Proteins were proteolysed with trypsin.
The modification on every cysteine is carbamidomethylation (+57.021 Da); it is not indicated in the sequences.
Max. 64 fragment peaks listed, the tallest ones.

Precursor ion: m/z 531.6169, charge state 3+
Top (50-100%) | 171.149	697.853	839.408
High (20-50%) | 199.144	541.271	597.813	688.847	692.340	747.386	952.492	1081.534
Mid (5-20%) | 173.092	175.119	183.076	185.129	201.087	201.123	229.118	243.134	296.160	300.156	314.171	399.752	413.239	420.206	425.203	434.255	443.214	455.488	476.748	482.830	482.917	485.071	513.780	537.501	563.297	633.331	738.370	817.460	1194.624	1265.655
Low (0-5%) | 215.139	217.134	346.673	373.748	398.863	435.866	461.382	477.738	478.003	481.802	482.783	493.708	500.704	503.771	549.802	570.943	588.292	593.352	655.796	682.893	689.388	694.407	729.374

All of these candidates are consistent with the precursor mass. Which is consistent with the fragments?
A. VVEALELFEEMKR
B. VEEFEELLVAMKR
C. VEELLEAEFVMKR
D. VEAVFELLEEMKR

Choose A, VVEALELFEEMKR. Matched b and y ions: 18 for A, 4 for B, 4 for C and 10 for D.

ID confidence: near certain, 99%
Fragment matches:
ion	m/z
a(2)	171.149
internal EA-CO	173.092
y(1)	175.119
internal EA-H2O	183.076
internal AL	185.129
b(2)	199.144
internal EA	201.087
internal VE-CO	201.123
internal LE-CO	215.139
internal VE	229.118
internal LE	243.134
internal EAL-H2O	296.160
internal VEA	300.156
internal EAL	314.171
y(5)++	346.673
internal VEAL	413.239
y(6)++	420.206
y(3)	434.255
internal EALE	443.214
y(7)++	476.748
y(8)++	541.271
y(4)	563.297
y(9)++	597.813
y(10)++	633.331
y(11)-H2O++	688.847
y(5)	692.340
y(11)++	697.853
y(12)++	747.386
y(6)	839.408
y(7)	952.492
y(8)	1081.534
y(9)	1194.624
y(10)	1265.655